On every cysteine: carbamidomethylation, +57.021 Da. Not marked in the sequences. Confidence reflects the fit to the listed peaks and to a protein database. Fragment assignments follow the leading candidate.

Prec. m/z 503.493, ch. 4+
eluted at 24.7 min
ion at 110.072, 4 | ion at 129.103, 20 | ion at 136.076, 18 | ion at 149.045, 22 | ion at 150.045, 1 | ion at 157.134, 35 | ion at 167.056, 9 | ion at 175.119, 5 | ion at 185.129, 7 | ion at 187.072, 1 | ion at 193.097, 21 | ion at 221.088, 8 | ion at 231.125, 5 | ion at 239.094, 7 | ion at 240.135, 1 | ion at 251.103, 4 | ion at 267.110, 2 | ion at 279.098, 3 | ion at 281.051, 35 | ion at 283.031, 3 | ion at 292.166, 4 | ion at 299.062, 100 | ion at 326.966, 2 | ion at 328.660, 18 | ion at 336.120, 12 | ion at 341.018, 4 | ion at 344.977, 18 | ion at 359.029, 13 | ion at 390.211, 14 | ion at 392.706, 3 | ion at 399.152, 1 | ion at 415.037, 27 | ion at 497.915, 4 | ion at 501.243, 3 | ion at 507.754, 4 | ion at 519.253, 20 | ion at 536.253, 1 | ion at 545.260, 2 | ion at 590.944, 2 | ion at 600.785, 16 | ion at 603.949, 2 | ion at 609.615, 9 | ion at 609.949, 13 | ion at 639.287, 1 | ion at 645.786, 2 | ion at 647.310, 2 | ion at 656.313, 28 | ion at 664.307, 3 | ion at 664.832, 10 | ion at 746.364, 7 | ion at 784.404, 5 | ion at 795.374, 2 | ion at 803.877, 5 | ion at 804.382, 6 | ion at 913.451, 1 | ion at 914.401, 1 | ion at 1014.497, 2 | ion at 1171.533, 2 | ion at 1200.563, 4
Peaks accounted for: 157.134 a2 | 656.313 y5 | 519.253 y4 | 328.660 y5++ | 136.076 immonium Y | 600.785 y10++ | 390.211 y3 | 609.949 y15+++ 13C | 336.120 int GYD | 664.832 y11++ | 609.615 y15+++ | 185.129 b2 | 746.364 y12++ | 804.382 y13++ 13C | 784.404 y6 | 803.877 y13++ | 175.119 y1 | 497.915 y12+++ | 1200.563 y10 | 507.754 y8++ | 110.072 immonium H | 501.243 y4-H2O | 392.706 y6++ | 1014.497 y8 | 647.310 y16+++ | 536.253 y13+++ | 639.287 y5-NH3 | 913.451 y7
Call: ALGYDYKGETEKHESQR, 0.99
Elemental formula: C86H131N25O31; Theoretical neutral mass: 2009.9443 Da; Order taken from the database: G3-Y4, G8-E9, S15-Q16

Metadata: Sampled organism(s): Homo sapiens. Frag. method: HCD.